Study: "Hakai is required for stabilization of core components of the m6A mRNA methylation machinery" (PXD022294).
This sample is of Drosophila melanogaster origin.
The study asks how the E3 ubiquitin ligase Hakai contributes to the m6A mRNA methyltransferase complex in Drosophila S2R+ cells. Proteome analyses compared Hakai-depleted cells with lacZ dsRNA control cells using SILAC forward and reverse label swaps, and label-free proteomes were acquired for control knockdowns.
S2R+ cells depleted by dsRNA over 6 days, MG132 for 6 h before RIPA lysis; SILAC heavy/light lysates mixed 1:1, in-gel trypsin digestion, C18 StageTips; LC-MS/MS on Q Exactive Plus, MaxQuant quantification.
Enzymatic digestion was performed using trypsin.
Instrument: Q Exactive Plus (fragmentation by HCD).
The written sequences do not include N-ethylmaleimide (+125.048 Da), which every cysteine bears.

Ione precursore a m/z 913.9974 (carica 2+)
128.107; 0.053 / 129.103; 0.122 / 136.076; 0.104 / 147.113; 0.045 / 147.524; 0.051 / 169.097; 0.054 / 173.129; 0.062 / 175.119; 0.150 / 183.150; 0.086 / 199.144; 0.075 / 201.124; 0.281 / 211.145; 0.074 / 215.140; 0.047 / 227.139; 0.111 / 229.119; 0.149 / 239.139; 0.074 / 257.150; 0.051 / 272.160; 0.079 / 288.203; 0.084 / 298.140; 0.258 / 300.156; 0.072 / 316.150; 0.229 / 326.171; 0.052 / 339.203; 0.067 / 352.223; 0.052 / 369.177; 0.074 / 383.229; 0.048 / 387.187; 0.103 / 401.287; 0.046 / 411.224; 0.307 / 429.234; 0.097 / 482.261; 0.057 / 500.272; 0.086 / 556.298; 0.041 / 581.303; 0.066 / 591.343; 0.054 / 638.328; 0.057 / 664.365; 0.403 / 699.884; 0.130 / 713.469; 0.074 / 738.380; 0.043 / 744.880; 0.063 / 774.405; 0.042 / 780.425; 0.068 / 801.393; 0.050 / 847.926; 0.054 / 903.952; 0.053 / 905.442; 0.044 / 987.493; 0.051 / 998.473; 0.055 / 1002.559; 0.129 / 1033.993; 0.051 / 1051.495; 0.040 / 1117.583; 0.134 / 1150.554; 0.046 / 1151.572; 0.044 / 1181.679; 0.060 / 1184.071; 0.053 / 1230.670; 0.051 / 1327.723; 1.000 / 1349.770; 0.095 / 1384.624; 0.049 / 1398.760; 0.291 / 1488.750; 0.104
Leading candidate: DISIAPLDSSDQALILR
Match probability: 0.99
Chemical formula: C79H135N21O28
Bonds covered: 11 of 16
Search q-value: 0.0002
Measured neutral mass: 1825.980 Da
Residues the ladder does not order: D1-I2, S9-D11, Q12-L14
Peak identities:
  169.10 int(AP)
  175.12 y1+
  183.15 int(PL-CO)
  201.12 a2+
  211.15 int(PL)
  229.12 b2+
  272.16 int(SIA)
  288.20 y2+
  298.14 b3-H2O+
  316.15 b3+
  326.17 int(PLD)
  401.29 y3+
  411.22 b4-H2O+
  429.23 b4+
  482.26 b5-H2O+
  500.27 b5+
  664.37 y12++
  699.88 y13++
  713.47 y6+
  1002.56 y9+
  1117.58 y10+
  1230.67 y11+
  1327.72 y12+
  1398.76 y13+